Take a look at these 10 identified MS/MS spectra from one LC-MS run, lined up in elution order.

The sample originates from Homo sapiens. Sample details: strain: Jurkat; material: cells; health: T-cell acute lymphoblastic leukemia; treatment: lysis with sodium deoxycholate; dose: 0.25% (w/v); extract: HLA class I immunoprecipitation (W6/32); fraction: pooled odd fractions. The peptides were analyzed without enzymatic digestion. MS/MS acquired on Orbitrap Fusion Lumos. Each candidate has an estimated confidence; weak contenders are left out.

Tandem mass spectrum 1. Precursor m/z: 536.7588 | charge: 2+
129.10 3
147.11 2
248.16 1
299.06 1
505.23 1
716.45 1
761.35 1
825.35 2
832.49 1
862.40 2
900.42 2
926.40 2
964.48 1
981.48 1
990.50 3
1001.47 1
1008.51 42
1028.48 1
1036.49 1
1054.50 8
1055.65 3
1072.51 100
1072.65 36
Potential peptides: {"ATYREGM(ox)TK": "90%"}
Elemental formula: C44H73N13O16S | Explained intensity: 53% | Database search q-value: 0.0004 | Source protein: Proteasome subunit beta type-6 (PSMB6, P28072) | Protein's organism: Homo sapiens | Order not fixed by the main ion series: Y3-M7
Fragment ions: y1-H2O = 129.10, y1 = 147.11, y2 = 248.16, b7-CH4SO = 761.35, b7 = 825.35, b8-CH4SO = 862.40, y7 = 900.42, b8 = 926.40, y8 = 1001.47, p = 1072.51

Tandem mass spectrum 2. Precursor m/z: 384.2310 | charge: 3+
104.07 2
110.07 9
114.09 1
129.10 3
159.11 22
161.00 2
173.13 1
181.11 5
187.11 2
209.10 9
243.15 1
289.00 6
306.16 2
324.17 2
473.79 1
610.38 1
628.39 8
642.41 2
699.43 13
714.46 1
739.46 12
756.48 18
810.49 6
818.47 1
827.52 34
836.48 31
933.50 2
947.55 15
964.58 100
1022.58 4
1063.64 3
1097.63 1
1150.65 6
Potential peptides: {"SVHAPSLRRK": "90%"}
Elemental formula: C49H87N19O13 | Explained intensity: 75% | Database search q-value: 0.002 | Source protein: Aurora kinase B (AURKB, Q96GD4) | Protein's organism: Homo sapiens | Order not fixed by the main ion series: P5-K10
Fragment ions: imm H = 110.07, y1-H2O = 129.10, a2 = 159.11, int(HA-CO) = 181.11, b2 = 187.11, int(HA) = 209.10, b3-H2O = 306.16, b3 = 324.17, y8-H2O^2+ = 473.79, int(PSLRR) = 610.38, y5-NH3 = 642.41, y6-NH3 = 739.46, y6 = 756.48, y7-NH3 = 810.49, y7 = 827.52, y8-NH3 = 947.55, y8 = 964.58, y9 = 1063.64

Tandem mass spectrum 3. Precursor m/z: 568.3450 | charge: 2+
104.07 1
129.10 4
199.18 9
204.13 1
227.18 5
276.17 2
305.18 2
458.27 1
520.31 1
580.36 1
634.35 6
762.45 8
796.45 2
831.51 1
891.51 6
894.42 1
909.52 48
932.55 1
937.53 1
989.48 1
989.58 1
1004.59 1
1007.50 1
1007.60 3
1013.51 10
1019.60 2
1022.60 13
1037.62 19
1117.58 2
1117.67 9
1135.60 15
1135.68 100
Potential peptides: {"IIFKNSKTGK": "99%"}
Elemental formula: C52H90N14O14 | Explained intensity: 75% | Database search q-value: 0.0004 | Source protein: FACT complex subunit SSRP1 (SSRP1, Q08945) | Protein's organism: Homo sapiens | Order not fixed by the main ion series: S6-K7
Fragment ions: y1-H2O = 129.10, a2 = 199.18, y2 = 204.13, b2 = 227.18, y3 = 305.18, int(KNSK) = 458.27, y5 = 520.31, y6 = 634.35, y7 = 762.45, b7 = 831.51, y8-H2O = 891.51, y8 = 909.52, b8 = 932.55, b9 = 989.58, y9-H2O = 1004.59, y9 = 1022.60, p = 1135.68

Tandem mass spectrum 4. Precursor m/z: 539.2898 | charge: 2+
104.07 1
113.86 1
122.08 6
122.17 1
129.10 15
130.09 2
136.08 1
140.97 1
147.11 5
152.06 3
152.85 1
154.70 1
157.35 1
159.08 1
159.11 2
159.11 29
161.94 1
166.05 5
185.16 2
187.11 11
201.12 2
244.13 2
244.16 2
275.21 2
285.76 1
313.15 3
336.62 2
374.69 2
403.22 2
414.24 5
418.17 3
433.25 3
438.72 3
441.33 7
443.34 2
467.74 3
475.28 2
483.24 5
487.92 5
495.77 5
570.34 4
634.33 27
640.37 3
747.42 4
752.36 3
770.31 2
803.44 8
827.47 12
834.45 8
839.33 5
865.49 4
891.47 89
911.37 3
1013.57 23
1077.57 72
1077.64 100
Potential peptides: {"SVGSIPRSM(ox)K": "99%"}
Elemental formula: C44H80N14O15S | Explained intensity: 55% | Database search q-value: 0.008 | Source protein: DNA helicase MCM9 (MCM9, Q9NXL9) | Protein's organism: Homo sapiens | Order not fixed by the main ion series: P6-M9
Fragment ions: y1-H2O = 129.10, y1-NH3 = 130.09, y1 = 147.11, a2 = 159.11, b2 = 187.11, b3 = 244.13, b4-H2O = 313.15, y9^2+ = 495.77, y5-CH4SO = 570.34, y5 = 634.33, y6 = 747.42, y8-CH4SO = 827.47, y7 = 834.45, y8 = 891.47, p = 1077.57

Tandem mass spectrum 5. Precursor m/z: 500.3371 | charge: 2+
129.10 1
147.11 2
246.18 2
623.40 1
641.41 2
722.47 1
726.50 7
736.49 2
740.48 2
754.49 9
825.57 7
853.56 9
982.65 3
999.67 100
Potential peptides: {"RVKGVTIVK": "85%"}
Elemental formula: C45H86N14O11 | Explained intensity: 96% | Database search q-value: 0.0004 | Source protein: YEATS domain-containing protein 4 (YEATS4, O95619) | Protein's organism: Homo sapiens | Order not fixed by the main ion series: R1-T6
Fragment ions: y1-H2O = 129.10, y1 = 147.11, y2 = 246.18, b6-H2O = 623.40, b6 = 641.41, a7 = 726.50, b7-H2O = 736.49, b7 = 754.49, a8 = 825.57, b8 = 853.56, p = 999.67

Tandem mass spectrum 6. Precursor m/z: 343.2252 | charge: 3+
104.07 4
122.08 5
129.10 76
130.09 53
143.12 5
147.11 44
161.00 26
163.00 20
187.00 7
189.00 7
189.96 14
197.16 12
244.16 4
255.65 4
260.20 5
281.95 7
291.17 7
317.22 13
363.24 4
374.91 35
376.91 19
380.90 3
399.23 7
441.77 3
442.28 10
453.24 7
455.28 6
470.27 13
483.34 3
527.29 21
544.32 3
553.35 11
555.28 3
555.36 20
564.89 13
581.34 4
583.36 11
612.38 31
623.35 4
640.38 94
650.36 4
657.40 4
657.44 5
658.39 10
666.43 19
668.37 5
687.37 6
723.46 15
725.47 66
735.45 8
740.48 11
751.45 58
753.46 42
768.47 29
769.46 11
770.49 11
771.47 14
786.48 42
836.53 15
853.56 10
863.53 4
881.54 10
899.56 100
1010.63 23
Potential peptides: {"KIERAIGLK": "99%"}
Elemental formula: C46H86N14O12 | Explained intensity: 42% | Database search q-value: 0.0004 | Source protein: Endothelial differentiation-related factor 1 (EDF1, O60869) | Protein's organism: Homo sapiens | Order not fixed by the main ion series: R4-I6
Fragment ions: y1-H2O = 129.10, y1-NH3 = 130.09, y1 = 147.11, b4-NH3^2+ = 255.65, y2 = 260.20, b5-NH3^2+ = 291.17, y3 = 317.22, int(IER) = 399.23, y8-NH3^2+ = 441.77, int(IERA) = 470.27, b5-NH3 = 581.34, y6 = 657.44, a7 = 740.48, b7-NH3 = 751.45, b7 = 768.47, y7-NH3 = 769.46, y7 = 786.48, y8 = 899.56

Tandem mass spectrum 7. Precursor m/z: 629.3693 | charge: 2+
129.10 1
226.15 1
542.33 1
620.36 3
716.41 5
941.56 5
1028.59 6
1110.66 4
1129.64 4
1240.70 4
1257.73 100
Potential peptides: {"KTSPKPLPSRF": "90%"}
Elemental formula: C58H96N16O15 | Explained intensity: 92% | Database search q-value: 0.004 | Source protein: Microtubule organization protein AKNA (AKNA, Q7Z591) | Protein's organism: Homo sapiens | Order not fixed by the main ion series: P4-K5, P6-F11
Fragment ions: b5 = 542.33, p-H2O^2+ = 620.36, y6 = 716.41, y8 = 941.56, y9 = 1028.59, y10 = 1129.64, p = 1257.73

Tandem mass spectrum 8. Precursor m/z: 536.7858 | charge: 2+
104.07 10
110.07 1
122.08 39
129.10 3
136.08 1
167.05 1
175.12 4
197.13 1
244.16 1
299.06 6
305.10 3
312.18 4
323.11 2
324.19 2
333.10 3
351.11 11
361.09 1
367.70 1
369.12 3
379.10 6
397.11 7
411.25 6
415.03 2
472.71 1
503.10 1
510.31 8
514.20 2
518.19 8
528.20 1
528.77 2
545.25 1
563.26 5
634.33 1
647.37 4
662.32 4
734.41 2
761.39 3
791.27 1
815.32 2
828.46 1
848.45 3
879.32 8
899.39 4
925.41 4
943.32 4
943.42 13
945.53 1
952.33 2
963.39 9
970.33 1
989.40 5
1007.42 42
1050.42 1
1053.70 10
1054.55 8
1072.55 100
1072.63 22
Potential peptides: {"(pyro)-QINSHVVHR": "90%"}
Elemental formula: C46H73N17O13 | Explained intensity: 12% | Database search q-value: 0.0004 | Source protein: Malignant fibrous histiocytoma-amplified sequence 1 (MFHAS1, Q9Y4C4) | Protein's organism: Homo sapiens | Order not fixed by the main ion series: Q1-I2
Fragment ions: imm H = 110.07, y1 = 175.12, a2 = 197.13, y2 = 312.18, y5^2+ = 324.19, y6^2+ = 367.70, y3 = 411.25, y4 = 510.31, b5-H2O = 545.25, b5 = 563.26, a6 = 634.33, y5 = 647.37, b6 = 662.32, y6 = 734.41, b7 = 761.39, y7 = 848.45

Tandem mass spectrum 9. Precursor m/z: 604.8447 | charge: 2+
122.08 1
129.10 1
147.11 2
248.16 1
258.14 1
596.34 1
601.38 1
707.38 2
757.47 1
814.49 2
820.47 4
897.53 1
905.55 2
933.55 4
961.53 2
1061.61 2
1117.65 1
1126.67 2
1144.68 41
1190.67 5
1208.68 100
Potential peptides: {"RVFVVGVGM(ox)TK": "90%"}
Elemental formula: C54H93N15O14S | Explained intensity: 62% | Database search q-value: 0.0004 | Source protein: Sterol carrier protein 2 (SCP2, P22307) | Protein's organism: Homo sapiens | Order not fixed by the main ion series: R1-V5, G6-V7
Fragment ions: y1-H2O = 129.10, y1 = 147.11, y2 = 248.16, b5 = 601.38, b7 = 757.47, b8 = 814.49, b9-CH4SO = 897.53, b9 = 961.53, p = 1208.68

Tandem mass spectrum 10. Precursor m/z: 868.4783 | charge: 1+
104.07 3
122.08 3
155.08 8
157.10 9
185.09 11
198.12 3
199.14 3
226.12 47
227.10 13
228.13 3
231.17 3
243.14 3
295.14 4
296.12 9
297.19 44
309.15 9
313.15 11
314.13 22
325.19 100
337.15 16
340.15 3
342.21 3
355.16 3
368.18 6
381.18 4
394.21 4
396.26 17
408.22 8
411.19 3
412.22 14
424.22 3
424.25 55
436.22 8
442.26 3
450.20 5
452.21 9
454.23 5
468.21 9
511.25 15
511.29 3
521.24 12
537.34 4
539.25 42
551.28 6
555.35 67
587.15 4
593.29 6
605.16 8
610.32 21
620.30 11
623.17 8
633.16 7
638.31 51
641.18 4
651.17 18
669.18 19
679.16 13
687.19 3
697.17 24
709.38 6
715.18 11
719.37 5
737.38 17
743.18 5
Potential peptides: {"SPEPGAVVL": "99%"}
Elemental formula: C39H65N9O13 | Explained intensity: 61% | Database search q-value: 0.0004 | Source protein: PALM2-AKAP2 fusion protein (PALM2AKAP2, Q9Y2D5) | Protein's organism: Homo sapiens | Order not fixed by the main ion series: S1-P2
Fragment ions: a2 = 157.10, b2 = 185.09, int(PGA) = 226.12, int(GAV) = 228.13, y2 = 231.17, b3 = 314.13, int(PGAV) = 325.19, int(EPGA) = 355.16, int(PEPG) = 381.18, b4 = 411.19, int(PGAVV) = 424.25, b5-H2O = 450.20, int(PEPGA) = 452.21, b5 = 468.21, a6 = 511.25, b6-H2O = 521.24, b6 = 539.25, int(PEPGAV) = 551.28, y6 = 555.35, a7 = 610.32, b7-H2O = 620.30, b7 = 638.31, a8 = 709.38, b8-H2O = 719.37, b8 = 737.38